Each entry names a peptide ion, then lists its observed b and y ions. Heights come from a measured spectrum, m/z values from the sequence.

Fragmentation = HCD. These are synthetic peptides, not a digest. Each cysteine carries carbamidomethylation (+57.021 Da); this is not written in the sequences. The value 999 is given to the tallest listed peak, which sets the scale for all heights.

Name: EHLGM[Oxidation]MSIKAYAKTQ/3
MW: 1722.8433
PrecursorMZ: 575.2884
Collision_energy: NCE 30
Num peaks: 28
147.076 773 y1
248.124 490 y2
267.109 999 b2
376.219 136 y3
380.193 378 b3
401.665 22 b7 2+
405.229 274 y7 2+
437.214 27 b4
447.256 199 y4
461.771 29 y8 2+
505.287 46 y9 2+
557.773 58 b10 2+
570.808 75 y10 2+
584.250 59 b5
610.320 291 y5
639.305 32 b11 2+
644.325 40 y11 2+
672.836 619 y12 2+
674.823 49 b12 2+
681.357 493 y6
715.290 48 b6
729.378 746 y13 2+
738.871 99 b13 2+
802.322 75 b7
809.452 238 y7
915.406 74 b8
922.536 44 y8
1009.568 42 y9

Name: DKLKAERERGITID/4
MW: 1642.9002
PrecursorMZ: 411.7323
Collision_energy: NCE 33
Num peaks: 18
134.045 999 y1
244.129 142 b2
247.129 22 y2
343.198 129 b6 2+
357.213 104 b3
395.223 89 b10 3+
421.248 19 b7 2+
432.918 144 b11 3+
461.261 137 y4
466.600 920 b12 3+
467.600 33 y12 3+
485.769 20 b8 2+
504.295 46 b13 3+
580.307 21 y10 2+
592.331 37 b10 2+
648.873 101 b11 2+
685.388 388 b6
699.397 441 b12 2+

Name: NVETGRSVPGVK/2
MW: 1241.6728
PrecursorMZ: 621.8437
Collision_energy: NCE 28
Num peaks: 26
147.113 421 y1
214.119 340 b2
246.181 77 y2
303.203 32 y3
343.161 88 b3
400.255 999 y4
422.220 35 b8 2+
444.209 27 b4
450.767 146 y9 2+
470.746 14 b9 2+
499.257 99 b10 2+
499.324 16 y5
515.288 227 y10 2+
548.791 81 b11 2+
564.822 129 y11 2+
586.356 25 y6
657.331 37 b6
742.457 16 y7
744.363 49 b7
799.478 88 y8
843.432 905 b8
900.526 211 y9
940.485 17 b9
997.506 228 b10
1029.569 488 y10
1096.575 483 b11

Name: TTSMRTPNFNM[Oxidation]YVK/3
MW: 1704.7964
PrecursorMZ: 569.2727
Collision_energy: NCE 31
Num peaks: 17
147.113 184 y1
203.103 232 b2
246.181 69 y2
409.245 24 y3
556.280 28 y4
565.271 13 y9 2+
575.769 14 b10 2+
577.276 14 b5
643.322 55 y10 2+
670.323 61 y5
678.324 23 b6
708.842 141 y11 2+
752.358 999 y12 2+
802.882 143 y13 2+
817.391 45 y6
889.420 19 b8
1028.487 30 y8

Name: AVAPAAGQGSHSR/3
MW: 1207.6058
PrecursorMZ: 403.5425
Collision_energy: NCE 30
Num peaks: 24
171.113 999 b2
175.119 50 y1
200.109 33 y3 2+
242.150 177 b3
243.625 16 y4 2+
262.151 96 y2
272.135 28 y5 2+
336.165 36 y6 2+
339.203 4 b4
364.675 206 y7 2+
399.210 75 y3
400.194 391 y8 2+
410.240 4 b5
435.712 428 y9 2+
481.277 2 b6
484.239 890 y10 2+
486.242 48 y4
519.757 267 y11 2+
543.263 210 y5
671.322 55 y6
728.343 222 y7
799.381 246 y8
870.418 202 y9
967.470 12 y10

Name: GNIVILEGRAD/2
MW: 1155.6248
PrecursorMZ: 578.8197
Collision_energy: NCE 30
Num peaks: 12
134.045 257 y1
172.072 409 b2
205.082 111 y2
285.156 731 b3
384.224 379 b4
418.204 337 y4
497.308 162 b5
547.247 426 y5
660.331 891 y6
773.415 999 y7
872.484 579 y8
985.568 88 y9

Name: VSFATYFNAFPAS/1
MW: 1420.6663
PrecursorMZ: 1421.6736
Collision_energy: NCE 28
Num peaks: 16
177.087 9 y2
187.108 9 b2
274.140 604 y3
334.176 58 b3
405.213 92 b4
421.208 290 y4
492.245 17 y5
506.261 126 b5
606.288 115 y6
669.324 224 b6
753.357 211 y7
816.393 183 b7
916.420 11 y8
930.436 171 b8
1001.473 999 b9
1148.541 262 b10

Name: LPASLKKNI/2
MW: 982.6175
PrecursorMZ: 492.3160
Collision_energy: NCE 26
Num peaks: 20
132.102 3 y1
211.144 61 b2
246.145 19 y2
282.181 22 b3
351.729 6 y6 2+
369.213 14 b4
369.747 7 b7 2+
374.240 21 y3
387.248 37 y7 2+
426.769 103 b8 2+
435.774 999 y8 2+
482.297 11 b5
502.335 27 y4
610.392 13 b6
615.419 18 y5
702.451 62 y6
738.487 28 b7
773.488 159 y7
852.530 8 b8
870.541 93 y8

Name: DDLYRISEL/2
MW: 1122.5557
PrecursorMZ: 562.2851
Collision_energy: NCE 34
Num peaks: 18
132.102 444 y1
231.061 424 b2
261.145 38 y2
332.158 20 b5 2+
344.145 142 b3
348.177 38 y3
432.217 8 b7 2+
447.258 13 y7 2+
461.261 13 y4
507.209 13 b4
617.362 325 y5
663.310 327 b5
776.394 104 b6
780.425 999 y6
863.426 177 b7
893.509 371 y7
992.468 309 b8
1008.536 18 y8

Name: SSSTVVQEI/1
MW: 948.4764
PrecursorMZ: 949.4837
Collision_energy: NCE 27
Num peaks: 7
132.102 201 y1
363.151 243 b4
389.203 427 y3
462.219 999 b5
488.271 467 y4
561.288 481 b6
818.389 458 b8